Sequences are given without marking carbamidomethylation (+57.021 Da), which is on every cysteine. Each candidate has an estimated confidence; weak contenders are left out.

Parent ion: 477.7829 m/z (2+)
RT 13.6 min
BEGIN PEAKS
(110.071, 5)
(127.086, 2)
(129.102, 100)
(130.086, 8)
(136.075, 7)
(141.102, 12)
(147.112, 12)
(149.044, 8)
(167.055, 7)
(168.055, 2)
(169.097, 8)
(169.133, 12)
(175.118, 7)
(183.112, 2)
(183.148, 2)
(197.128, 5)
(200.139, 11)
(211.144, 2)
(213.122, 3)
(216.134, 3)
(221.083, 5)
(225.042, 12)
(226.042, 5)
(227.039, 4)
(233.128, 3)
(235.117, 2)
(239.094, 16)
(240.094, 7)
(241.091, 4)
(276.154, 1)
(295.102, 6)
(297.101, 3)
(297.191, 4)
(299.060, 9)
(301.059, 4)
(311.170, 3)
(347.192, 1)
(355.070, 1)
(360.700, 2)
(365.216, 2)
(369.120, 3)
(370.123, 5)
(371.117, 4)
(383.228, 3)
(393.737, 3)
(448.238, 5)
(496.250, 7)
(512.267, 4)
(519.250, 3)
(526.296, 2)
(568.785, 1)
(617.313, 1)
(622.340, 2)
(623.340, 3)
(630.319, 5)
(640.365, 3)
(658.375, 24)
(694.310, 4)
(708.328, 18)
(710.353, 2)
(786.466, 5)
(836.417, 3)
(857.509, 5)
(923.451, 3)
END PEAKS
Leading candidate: PAKPLTAEK (prob. 99%)
Modified residues: none
Chemical formula: C43H75N11O13
From protein: Stromal membrane-associated protein 1 (SMAP1, Q8IYB5)
Observed mass: 953.551 Da
Assigned peaks: 129.102 y1-H2O | 130.086 y1-NH3 | 141.102 a2 | 147.112 y1 | 169.097 b2 | 276.154 y2 | 297.191 b3 | 347.192 y3 | 383.228 int. PLTA | 393.737 y7(2+) | 448.238 y4 | 512.267 int. PLTAE | 640.365 y6-H2O | 658.375 y6 | 786.466 y7 | 857.509 y8

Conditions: The biological source of the sample is Homo sapiens. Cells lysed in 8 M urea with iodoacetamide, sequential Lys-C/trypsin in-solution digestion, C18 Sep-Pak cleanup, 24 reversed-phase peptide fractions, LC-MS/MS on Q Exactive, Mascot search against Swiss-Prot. Sample conditions: run type: fraction series; strain: MHCC97H; material: cells; health: hepatocellular carcinoma; method: Q Exactive, data-dependent LC-MS/MS. Fragmentation method: HCD.